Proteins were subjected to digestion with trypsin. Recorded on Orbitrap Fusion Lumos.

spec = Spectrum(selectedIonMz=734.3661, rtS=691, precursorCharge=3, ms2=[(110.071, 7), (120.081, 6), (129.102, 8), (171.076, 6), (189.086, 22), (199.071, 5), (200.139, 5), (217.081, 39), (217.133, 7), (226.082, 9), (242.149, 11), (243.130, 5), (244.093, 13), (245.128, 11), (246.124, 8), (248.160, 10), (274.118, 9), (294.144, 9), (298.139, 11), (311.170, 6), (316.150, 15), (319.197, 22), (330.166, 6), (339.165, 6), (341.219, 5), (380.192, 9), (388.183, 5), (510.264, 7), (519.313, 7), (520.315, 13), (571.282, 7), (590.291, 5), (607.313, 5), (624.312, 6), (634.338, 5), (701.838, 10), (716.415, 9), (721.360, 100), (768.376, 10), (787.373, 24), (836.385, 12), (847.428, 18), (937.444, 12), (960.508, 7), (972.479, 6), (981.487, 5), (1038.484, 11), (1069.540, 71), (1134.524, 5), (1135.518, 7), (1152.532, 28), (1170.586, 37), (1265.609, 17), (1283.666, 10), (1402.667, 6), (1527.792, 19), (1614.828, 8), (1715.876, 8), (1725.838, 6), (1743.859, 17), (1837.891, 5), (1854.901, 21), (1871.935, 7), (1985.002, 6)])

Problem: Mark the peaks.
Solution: [(510.26, "y4"), (624.31, "y5"), (721.36, "y6"), (836.39, "y7"), (937.44, "y8"), (1038.48, "y9"), (1152.53, "y10"), (1265.61, "y11"), (1402.67, "y12"), (701.84, "y12++"), (1743.86, "y15"), (1871.94, "y16"), (1985.00, "y17"), (217.08, "b2"), (330.17, "b3"), (1134.52, "y10-H2O"), (1725.84, "y15-H2O"), (1854.90, "y16-NH3"), (199.07, "b2-H2O"), (189.09, "a2"), (242.15, "IQ internal"), (341.22, "IQV internal"), (380.19, "LEH internal"), (110.07, "H immonium"), (120.08, "F immonium"), (1135.52, "y10-H2O iso1")]

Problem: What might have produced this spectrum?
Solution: SEIQVLEHLNTTDPNSTFR (99%)